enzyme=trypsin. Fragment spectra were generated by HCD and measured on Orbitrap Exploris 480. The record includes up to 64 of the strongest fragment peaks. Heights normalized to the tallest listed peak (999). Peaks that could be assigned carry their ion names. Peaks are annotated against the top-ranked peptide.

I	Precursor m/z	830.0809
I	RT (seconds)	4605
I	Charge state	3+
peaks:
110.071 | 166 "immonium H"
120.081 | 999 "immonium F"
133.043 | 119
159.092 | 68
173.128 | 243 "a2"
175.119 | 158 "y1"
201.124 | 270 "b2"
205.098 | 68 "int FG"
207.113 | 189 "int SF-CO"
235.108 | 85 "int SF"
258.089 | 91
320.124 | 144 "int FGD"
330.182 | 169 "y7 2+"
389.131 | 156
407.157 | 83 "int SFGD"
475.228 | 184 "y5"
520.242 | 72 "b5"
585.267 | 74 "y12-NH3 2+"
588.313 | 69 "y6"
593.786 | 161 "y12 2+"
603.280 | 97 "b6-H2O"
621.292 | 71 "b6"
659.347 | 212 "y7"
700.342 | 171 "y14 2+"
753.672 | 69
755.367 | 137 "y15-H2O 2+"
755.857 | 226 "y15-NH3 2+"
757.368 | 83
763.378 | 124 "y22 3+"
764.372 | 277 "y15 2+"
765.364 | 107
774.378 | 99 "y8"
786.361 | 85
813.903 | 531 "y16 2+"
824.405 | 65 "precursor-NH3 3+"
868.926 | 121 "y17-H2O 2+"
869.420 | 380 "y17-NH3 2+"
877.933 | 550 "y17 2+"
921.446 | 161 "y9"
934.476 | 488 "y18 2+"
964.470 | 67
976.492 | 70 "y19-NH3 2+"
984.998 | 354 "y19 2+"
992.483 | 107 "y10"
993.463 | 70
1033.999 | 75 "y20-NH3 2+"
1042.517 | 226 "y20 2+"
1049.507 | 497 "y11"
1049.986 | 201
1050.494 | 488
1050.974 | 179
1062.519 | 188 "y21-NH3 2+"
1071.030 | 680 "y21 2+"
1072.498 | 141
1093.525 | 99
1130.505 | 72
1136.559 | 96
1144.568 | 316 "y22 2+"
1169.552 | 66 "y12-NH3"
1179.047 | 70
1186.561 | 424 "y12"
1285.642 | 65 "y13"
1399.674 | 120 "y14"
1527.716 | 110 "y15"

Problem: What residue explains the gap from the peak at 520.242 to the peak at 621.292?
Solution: Peak-to-peak difference 101.050; matches threonine (T), residue mass 101.048.

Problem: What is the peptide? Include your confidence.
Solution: LSFGDTLQVQNVHGAFN(+0.98)ALGGADR
Match probability: 0.98